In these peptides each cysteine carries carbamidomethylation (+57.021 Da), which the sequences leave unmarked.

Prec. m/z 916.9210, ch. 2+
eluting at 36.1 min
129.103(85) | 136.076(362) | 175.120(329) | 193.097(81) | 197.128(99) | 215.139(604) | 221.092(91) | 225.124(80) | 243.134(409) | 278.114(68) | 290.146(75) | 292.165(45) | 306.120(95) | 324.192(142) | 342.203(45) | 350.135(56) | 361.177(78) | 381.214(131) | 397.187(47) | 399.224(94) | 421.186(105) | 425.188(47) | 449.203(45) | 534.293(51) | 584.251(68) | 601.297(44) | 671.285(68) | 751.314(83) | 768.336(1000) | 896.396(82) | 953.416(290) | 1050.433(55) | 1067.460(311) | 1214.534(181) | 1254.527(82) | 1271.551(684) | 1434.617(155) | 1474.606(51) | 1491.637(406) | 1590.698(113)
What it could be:
* EIVGYGFNGQPSYMDR (very high)
Calculated mass: 1831.8199 Da; Precursor mass error: +4.1 ppm; Explained intensity: 91%; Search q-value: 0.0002; Protein match: Cytochrome c oxidase subunit 4 (cox4, M1R0B9); Neutral mass: 1831.827 Da
Fragment matches: {"175.120": "y1+", "290.146": "y2+", "421.186": "y3+", "584.251": "y4+", "671.285": "y5+", "768.336": "y6+", "896.396": "y7+", "953.416": "y8+", "1067.460": "y9+", "1214.534": "y10+", "1271.551": "y11+", "1434.617": "y12+", "1491.637": "y13+", "1590.698": "y14+", "243.134": "b2+", "342.203": "b3+", "399.224": "b4+", "751.314": "y6-NH3+", "1050.433": "y9-NH3+", "1254.527": "y11-NH3+", "1474.606": "y13-NH3+", "225.124": "b2-H2O+", "324.192": "b3-H2O+", "381.214": "b4-H2O+", "601.297": "b6-H2O+", "215.139": "a2+", "193.097": "internal-GY-CO", "221.092": "internal-GY", "278.114": "internal-GYG", "136.076": "imm Y"}

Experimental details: Recorded for this sample: material: dried whole insect powder. Peptides were generated by digestion with trypsin. These spectra were measured on Q Exactive HF.